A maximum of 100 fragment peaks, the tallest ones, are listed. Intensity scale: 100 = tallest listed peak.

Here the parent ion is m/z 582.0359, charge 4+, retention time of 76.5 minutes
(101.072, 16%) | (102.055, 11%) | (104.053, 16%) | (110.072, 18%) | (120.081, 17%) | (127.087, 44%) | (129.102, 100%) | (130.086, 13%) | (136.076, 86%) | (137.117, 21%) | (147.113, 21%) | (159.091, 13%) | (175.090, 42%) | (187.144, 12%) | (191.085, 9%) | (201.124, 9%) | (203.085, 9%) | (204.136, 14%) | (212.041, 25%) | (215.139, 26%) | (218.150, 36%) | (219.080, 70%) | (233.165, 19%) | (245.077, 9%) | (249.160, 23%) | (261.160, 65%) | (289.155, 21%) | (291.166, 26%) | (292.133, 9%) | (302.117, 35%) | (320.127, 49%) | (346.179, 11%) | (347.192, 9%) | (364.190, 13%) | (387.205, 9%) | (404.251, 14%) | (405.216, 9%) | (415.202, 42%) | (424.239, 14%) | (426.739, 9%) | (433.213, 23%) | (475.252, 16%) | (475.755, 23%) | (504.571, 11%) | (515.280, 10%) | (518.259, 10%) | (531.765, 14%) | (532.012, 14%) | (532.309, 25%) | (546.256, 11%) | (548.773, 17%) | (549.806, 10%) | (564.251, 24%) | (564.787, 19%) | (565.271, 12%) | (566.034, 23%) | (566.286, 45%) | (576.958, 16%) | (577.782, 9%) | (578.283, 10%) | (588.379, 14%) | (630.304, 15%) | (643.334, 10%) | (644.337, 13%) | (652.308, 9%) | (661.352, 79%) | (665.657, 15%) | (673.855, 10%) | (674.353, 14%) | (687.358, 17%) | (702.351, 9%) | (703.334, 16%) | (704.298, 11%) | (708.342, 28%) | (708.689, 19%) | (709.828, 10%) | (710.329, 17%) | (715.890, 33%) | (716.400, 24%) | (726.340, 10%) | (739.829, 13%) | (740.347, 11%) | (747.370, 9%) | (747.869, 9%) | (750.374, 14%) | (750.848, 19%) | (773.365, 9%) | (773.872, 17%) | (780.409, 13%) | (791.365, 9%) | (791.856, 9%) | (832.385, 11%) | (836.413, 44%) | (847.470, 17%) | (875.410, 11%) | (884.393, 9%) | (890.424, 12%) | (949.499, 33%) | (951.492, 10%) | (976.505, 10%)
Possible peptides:
1. AMKDEEKM[+15.9949]EIQEMQLKEAK (about even, 50%)
2. AMKDEEKM[+15.9949]ELQEMQLKEAK (about even, 50%)
These differ only by I and L, which have the same mass.
Measured neutral mass: 2324.114 Da
Explained peaks under the best match: y1 = 147.11 | y2 = 218.15 | y3 = 347.19 | y5 = 588.38 | y7 = 847.47 | y7^2 = 424.24 | y8 = 976.51 | y11^2 = 673.86 | y12^2 = 747.37 | y16^3 = 665.66 | y17^3 = 708.34 | b2 = 203.09 | b6 = 704.30 | b7 = 832.39 | b12^2 = 739.83 | b17^3 = 703.33 | y1-H2O = 129.10 | y1-NH3 = 130.09 | y2-NH3 = 201.12 | a2 = 175.09 | p-CH4SO^4 = 566.03 | p-NH3^4 = 577.78 | immonium Q = 101.07 | immonium E = 102.06 | immonium M = 104.05 | p-CH4SO^4+i = 566.29 | y11^2+i = 674.35 | y12^2+i = 747.87

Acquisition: The sample originates from Homo sapiens. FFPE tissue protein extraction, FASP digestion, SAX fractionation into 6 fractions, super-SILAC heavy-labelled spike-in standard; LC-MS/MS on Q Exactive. Recorded for this sample: material: prostate tissue, FFPE radical prostatectomy; extract: whole cell protein extract, FASP digest; method: super-SILAC spike-in, SAX fractionation, Q Exactive. The proteins were cleaved with trypsin. Peptides were fragmented with HCD.